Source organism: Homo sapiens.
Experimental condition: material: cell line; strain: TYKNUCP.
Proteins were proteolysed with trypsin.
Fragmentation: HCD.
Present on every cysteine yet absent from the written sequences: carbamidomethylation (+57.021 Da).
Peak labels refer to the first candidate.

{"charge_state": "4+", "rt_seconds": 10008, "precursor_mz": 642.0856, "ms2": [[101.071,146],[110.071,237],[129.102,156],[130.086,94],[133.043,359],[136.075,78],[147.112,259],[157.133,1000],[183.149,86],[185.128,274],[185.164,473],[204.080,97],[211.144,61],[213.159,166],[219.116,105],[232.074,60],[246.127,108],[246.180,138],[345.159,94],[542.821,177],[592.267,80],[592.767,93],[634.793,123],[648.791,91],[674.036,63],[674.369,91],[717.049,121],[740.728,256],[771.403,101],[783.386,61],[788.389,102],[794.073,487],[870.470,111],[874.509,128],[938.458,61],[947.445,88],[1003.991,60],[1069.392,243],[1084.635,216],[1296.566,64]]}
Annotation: 147.112 is y1 +K, 246.180 is y2 +V, 1084.635 is y10, 542.821 is y10^2+, 674.036 is y18^3+, 717.049 is y19^3+ +E, 740.728 is y20^3+ +A, 794.073 is y21^3+ +C, 185.128 is b2 +AL, 345.159 is b3 +C, 129.102 is y1-18, 130.086 is y1-17, 157.133 is a2, 183.149 is int PL-28, 204.080 is int CA-28, 211.144 is int PL, 232.074 is int CA, 101.071 is immonium Q, 110.071 is immonium H, 133.043 is immonium C(cam), 674.369 is y18^3+ isotope
Peptide call: ALCAEADRLQQSHPLSATQIQVK at M+1
Match confidence: 0.90
PTMs: only the fixed ones
Elemental formula: C108H182N34O36S
Calculated monoisotopic mass: 2563.3177 Da
Matched intensity: 66%
Bond coverage: 7 of 22
Observed mass: 2564.313 Da (M+1 peak)
Order taken from the database: A1-L2, A6-H13, P14-Q21